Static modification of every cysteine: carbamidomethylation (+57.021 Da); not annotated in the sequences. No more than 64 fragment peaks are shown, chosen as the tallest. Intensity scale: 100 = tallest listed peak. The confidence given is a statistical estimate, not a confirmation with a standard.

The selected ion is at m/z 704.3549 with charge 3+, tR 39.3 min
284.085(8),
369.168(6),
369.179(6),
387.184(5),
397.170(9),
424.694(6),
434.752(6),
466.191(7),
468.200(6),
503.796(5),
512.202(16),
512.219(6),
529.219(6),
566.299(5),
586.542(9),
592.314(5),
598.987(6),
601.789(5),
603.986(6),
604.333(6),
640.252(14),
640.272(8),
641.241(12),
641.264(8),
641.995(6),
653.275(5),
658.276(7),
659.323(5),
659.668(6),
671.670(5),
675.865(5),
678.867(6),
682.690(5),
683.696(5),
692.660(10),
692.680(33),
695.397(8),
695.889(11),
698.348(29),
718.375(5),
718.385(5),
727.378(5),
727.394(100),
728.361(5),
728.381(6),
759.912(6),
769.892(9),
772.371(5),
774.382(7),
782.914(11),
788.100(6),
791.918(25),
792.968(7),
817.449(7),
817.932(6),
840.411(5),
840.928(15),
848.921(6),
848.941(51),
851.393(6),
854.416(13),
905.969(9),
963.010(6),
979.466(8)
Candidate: EGDLNEPM(ox)LVEHDLSIRK, probable
Theoretical neutral mass: 2110.0365 Da
Precursor mass error: +3.0 ppm
Cleavages seen: 7 of 17
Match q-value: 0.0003
Protein match: 3-ketoacyl-CoA thiolase (NEF87_001314, A0ABY6HRC0)
Ion assignments:
284.085(8) (b3-H2O),
369.168(6) (n/a),
369.179(6) (n/a),
387.184(5) (n/a),
397.170(9) (b4-H2O),
424.694(6) (n/a),
434.752(6) (y7^2),
466.191(7) (n/a),
468.200(6) (n/a),
503.796(5) (n/a),
512.202(16) (b5-NH3),
512.219(6) (n/a),
529.219(6) (b5),
566.299(5) (n/a),
586.542(9) (n/a),
592.314(5) (n/a),
598.987(6) (n/a),
601.789(5) (n/a),
603.986(6) (y15^3),
604.333(6) (n/a),
640.252(14) (b6-H2O),
640.272(8) (n/a),
641.241(12) (b6-NH3),
641.264(8) (n/a),
641.995(6) (n/a),
653.275(5) (n/a),
658.276(7) (b6),
659.323(5) (n/a),
659.668(6) (n/a),
671.670(5) (n/a),
675.865(5) (n/a),
678.867(6) (y11^2),
682.690(5) (n/a),
683.696(5) (n/a),
692.660(10) (n/a),
692.680(33) (n/a),
695.397(8) (y12-CH4SO^2),
695.889(11) (n/a),
698.348(29) (precursor-H2O^3),
718.375(5) (n/a),
718.385(5) (y12-H2O^2),
727.378(5) (n/a),
727.394(100) (y12^2),
728.361(5) (n/a),
728.381(6) (n/a),
759.912(6) (y13-CH4SO^2),
769.892(9) (n/a),
772.371(5) (n/a),
774.382(7) (n/a),
782.914(11) (y13-H2O^2),
788.100(6) (n/a),
791.918(25) (y13^2),
792.968(7) (n/a),
817.449(7) (n/a),
817.932(6) (n/a),
840.411(5) (y14-NH3^2),
840.928(15) (n/a),
848.921(6) (n/a),
848.941(51) (y14^2),
851.393(6) (n/a),
854.416(13) (n/a),
905.969(9) (n/a),
963.010(6) (y16^2),
979.466(8) (n/a)

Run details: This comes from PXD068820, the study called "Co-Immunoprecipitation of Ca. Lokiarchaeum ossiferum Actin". Sampled organism(s): Candidatus Lokiarchaeum ossiferum. Sample details: material: formaldehyde-crosslinked cell lysate; treatment: IgG beads (control); extract: immunoprecipitation, on-bead digest. Proteolysis: trypsin. Data were collected on timsTOF HT.